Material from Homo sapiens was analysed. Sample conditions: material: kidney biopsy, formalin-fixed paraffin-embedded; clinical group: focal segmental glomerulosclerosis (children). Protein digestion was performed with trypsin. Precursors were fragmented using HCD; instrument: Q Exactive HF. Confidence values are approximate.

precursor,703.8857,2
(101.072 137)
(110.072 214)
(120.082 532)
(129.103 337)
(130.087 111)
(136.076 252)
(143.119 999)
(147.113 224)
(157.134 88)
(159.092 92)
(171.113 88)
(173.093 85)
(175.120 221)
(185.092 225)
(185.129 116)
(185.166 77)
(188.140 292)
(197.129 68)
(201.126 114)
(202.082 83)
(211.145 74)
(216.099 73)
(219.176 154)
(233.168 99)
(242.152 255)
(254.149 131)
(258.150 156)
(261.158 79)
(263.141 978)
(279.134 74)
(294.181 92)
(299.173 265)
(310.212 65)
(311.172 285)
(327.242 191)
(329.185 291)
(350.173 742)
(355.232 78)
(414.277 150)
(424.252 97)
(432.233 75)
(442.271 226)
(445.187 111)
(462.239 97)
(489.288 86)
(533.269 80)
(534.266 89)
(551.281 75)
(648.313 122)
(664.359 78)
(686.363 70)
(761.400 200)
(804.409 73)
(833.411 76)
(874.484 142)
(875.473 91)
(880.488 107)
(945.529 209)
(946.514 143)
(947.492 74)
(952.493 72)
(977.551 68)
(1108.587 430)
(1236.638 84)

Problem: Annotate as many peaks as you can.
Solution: 101.072 (immonium Q) | 136.076 (immonium Y) | 143.119 (a1) | 159.092 (immonium W) | 171.113 (b1) | 175.120 (y1) | 299.173 (b2) | 432.233 (y3) | 462.239 (b3) | 533.269 (b4) | 648.313 (y5) | 761.400 (y6) | 874.484 (y7) | 945.529 (y8) | 1108.587 (y9) | 1236.638 (y10)

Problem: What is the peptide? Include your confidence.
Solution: [Carbamidomethyl]-LQYAIISEAWR
Certainty: fairly high, 90%
Alternatives: none found

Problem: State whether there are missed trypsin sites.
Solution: No site was missed.

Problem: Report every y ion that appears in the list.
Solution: y1, y3, y5, y6, y7, y8, y9 and y10.

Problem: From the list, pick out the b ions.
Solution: b1, b2, b3 and b4.

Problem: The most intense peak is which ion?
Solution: Assignment for m/z 143.119: a1, i.e. the first residue (L), charge 1+, minus CO.